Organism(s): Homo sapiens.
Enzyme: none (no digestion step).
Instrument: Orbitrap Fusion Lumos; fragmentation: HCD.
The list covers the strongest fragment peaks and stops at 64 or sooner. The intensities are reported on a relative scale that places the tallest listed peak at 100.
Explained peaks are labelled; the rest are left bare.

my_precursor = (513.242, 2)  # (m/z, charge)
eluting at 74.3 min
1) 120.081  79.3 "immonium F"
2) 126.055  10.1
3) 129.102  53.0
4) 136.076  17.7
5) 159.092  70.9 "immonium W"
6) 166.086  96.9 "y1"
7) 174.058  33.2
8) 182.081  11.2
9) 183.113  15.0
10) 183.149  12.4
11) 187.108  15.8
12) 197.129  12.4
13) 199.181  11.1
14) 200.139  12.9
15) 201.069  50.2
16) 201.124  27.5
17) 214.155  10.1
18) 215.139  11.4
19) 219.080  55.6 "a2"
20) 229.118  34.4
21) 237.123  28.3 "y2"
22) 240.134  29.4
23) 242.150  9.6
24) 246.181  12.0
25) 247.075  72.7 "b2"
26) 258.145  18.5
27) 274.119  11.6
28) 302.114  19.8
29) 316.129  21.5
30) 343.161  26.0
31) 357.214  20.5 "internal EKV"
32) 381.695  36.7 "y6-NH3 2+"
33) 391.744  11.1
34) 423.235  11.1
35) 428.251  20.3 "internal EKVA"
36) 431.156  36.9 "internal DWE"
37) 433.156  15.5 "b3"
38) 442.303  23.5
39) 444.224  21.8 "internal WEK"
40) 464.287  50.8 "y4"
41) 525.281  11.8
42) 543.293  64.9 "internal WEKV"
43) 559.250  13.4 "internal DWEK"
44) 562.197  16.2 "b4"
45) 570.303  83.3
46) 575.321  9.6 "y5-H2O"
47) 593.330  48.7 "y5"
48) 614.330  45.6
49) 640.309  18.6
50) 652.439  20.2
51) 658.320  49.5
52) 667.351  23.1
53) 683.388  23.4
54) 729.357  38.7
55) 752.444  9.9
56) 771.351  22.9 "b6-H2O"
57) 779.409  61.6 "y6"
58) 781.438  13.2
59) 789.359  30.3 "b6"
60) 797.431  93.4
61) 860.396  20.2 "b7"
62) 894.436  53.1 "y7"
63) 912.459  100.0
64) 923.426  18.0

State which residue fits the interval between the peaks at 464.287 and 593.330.
gap=129.043; residue=glutamate (E); residue mass=129.043

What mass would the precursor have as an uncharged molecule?
1024.469 Da, calculated as (m/z − 1.00728) × 2.

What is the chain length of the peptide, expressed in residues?
Residue count: 8.

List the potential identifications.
{"MDWEKVAF": "almost certain, 99%"}

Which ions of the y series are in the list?
y1, y2, y4, y5, y6 and y7.

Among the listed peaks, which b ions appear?
b2, b3, b4, b6 and b7.